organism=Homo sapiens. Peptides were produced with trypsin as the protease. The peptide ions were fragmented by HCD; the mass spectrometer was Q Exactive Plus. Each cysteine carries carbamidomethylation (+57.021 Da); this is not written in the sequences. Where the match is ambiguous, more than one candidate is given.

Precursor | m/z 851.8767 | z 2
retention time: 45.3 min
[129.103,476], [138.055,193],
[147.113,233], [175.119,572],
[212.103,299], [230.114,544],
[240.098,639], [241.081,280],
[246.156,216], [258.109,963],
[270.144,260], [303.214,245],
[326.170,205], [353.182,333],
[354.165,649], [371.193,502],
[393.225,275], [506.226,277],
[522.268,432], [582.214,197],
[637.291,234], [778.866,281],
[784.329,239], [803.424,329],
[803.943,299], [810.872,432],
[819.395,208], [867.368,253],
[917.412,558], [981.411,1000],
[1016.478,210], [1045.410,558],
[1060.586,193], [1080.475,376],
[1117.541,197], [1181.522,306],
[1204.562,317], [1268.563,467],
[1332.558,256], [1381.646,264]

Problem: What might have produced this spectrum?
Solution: QELSTVNM[+15.9949]M[+15.9949]DEFAR
Probability: 0.99

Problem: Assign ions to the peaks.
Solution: 981.411: y8-CH4SO | 258.109: b2 | 354.165: b3-NH3 | 240.098: b2-H2O | 175.119: y1 | 1045.410: y8 | 230.114: a2 | 371.193: b3 | 1268.563: y11-CH4SO | 522.268: y4 | 1080.475: y9-CH4SO | 353.182: b3-H2O | 1181.522: y10-CH4SO | 241.081: b2-NH3 | 393.225: y3 | 1381.646: y12-CH4SO | 1332.558: y11 | 867.368: y7-CH4SO | 784.329: y6 | 637.291: y5 | 246.156: y2

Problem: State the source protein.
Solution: Guided entry of tail-anchored proteins factor 1 (GET1, O00258), residues 58 to 71.